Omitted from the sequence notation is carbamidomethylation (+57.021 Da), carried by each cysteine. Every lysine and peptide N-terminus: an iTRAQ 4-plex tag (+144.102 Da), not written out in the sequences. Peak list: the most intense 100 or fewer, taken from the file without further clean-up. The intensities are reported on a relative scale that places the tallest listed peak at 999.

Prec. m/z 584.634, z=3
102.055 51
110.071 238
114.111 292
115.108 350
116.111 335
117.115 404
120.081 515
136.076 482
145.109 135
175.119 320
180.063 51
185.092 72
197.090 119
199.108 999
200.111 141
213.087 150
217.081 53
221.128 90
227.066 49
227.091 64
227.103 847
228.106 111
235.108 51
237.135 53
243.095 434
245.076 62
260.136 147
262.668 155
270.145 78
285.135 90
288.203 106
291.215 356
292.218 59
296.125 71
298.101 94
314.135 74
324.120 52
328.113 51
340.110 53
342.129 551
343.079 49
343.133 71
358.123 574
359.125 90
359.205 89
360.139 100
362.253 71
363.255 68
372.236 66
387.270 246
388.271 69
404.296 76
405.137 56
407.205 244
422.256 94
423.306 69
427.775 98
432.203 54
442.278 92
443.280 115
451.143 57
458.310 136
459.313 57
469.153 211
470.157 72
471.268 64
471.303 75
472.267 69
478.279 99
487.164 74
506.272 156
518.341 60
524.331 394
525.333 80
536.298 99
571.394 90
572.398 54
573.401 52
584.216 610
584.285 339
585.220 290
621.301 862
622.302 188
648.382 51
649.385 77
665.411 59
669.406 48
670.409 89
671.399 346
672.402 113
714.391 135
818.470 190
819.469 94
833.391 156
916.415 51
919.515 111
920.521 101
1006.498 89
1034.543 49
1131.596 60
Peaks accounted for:
ion	m/z
b4+	621.301
imm F	120.081
reporter ion	117.115
y4+	524.331
reporter ion	115.108
y5+	671.399
reporter ion	116.111
y1+	175.119
reporter ion	114.111
y3+	387.270
b2+	407.205
imm H	110.071
y6+	818.470
b4+ M+1	622.302
b3+	506.272
y4++	262.668
b1+	260.136
tag ion	145.109
y5+ M+1	672.402
y7+	919.515
y2+	288.203
y7+ M+1	920.521
a3+	478.279
y6+ M+1	819.469
y4+ M+1	525.333
int PDT	314.135
int PDT-H2O	296.125
y3+ M+1	388.271
y9+	1131.596
int FFH	432.203
int DPD	328.113
b7-H2O+	916.415
y8+	1034.543
First choice: DFVDPDTFFHVLR
Probability: 99%
PTMs: only the fixed ones
Calculated monoisotopic mass: 1750.8801 Da
Intensity explained: 40%
Bonds covered: 12 of 12
Protein: Indoleamine 2,3-dioxygenase 1 (Ido1, P28776)
Species: Mus musculus
Observed mass: 1750.880 Da
Residues whose order the peaks leave open: none

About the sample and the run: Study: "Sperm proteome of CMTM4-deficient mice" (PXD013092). The sample was taken from Mus musculus. Sample conditions: material: sperm; itraq mix: Cmtm4 knockout and wild type. The protease used was trypsin. Instrument | Q Exactive.